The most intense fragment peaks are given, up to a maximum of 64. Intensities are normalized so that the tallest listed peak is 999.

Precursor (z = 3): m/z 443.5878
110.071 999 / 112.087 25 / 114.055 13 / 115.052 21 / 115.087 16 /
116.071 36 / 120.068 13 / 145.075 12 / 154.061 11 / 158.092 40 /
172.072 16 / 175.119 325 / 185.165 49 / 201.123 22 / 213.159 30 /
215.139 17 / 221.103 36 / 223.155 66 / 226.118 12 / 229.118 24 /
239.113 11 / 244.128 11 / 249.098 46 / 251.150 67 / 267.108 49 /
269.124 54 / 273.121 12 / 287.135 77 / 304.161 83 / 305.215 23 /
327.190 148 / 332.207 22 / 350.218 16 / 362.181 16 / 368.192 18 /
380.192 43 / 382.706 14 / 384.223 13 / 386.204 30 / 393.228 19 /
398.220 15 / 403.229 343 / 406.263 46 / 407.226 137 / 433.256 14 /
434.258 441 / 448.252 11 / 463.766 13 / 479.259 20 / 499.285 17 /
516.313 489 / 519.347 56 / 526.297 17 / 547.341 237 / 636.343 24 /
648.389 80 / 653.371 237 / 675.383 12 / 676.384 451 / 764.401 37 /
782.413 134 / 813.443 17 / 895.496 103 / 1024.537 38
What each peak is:
175.119 y1 +R
304.161 y2 +E
403.229 y3 +V
516.313 y4 +L
653.371 y5 +H
327.190 y5²⁺
782.413 y6 +E
895.496 y7 +I
448.252 y7²⁺
434.258 b1 +(tmtpro)-E
547.341 b2 +I
676.384 b3 +E
813.443 b4 +H
407.226 b4²⁺
463.766 b5²⁺ +L
158.092 y1-NH3
287.135 y2-NH3
386.204 y3-NH3
499.285 y4-NH3
636.343 y5-NH3
764.401 y6-H2O
382.706 y6-H2O²⁺
398.220 b4-H2O²⁺
406.263 a1
519.347 a2
648.389 a3
185.165 int. LV-CO
201.123 int. VE-CO
213.159 int. LV
223.155 int. HL-CO
229.118 int. VE
239.113 int. EH-CO
249.098 int. EH-H2O
251.150 int. HL
267.108 int. EH
350.218 int. HLV
362.181 int. IEH-H2O
380.192 int. IEH
479.259 int. EHLV
110.071 immonium H
112.087 immonium R-NH3
305.215 intact tag
Candidates, best first:
  (tmtpro)-EIEHLVER (high, 99%)
Share of listed intensity explained: 92%
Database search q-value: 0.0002
From protein: Kinesin-like protein KIF18A (KIF18A, Q8NI77)
Organism: Homo sapiens

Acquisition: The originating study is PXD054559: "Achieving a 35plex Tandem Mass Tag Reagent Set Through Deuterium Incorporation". Species of origin: Homo sapiens. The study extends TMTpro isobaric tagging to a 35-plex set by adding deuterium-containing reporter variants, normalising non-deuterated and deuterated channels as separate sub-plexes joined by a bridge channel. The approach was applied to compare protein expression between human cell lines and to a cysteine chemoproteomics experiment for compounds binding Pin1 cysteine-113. Sample details: material: cells. The protease here was trypsin. Tandem mass spectra were obtained by HCD.